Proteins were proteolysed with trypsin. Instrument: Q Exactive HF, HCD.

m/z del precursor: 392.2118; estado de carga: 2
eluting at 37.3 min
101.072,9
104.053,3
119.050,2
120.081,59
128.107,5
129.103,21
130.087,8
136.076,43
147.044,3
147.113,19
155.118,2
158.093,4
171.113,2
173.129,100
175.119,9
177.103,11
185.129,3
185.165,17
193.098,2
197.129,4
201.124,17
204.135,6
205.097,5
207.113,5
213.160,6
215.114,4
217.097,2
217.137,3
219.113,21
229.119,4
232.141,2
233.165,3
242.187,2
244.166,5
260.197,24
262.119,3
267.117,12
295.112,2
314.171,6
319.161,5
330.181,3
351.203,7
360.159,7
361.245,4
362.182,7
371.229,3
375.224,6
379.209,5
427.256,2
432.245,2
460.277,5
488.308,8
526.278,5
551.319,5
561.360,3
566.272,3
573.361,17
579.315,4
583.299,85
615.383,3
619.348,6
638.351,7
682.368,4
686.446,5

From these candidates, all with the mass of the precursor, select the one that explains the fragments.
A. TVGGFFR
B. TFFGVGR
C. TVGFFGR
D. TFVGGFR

It's C: TVGFFGR. b and y ions that find a matching peak: 5 for A, 3 for B, 7 for C and 3 for D.

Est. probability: 99%
Explained peaks: 175.119 = y1; 232.141 = y2; 379.209 = y3; 526.278 = y4; 583.299 = y5; 682.368 = y6; 201.124 = b2; 158.093 = y1-NH3; 215.114 = y2-NH3; 362.182 = y3-NH3; 566.272 = y5-NH3; 173.129 = a2; 177.103 = internal GF-CO; 205.097 = internal GF; 120.081 = F immonium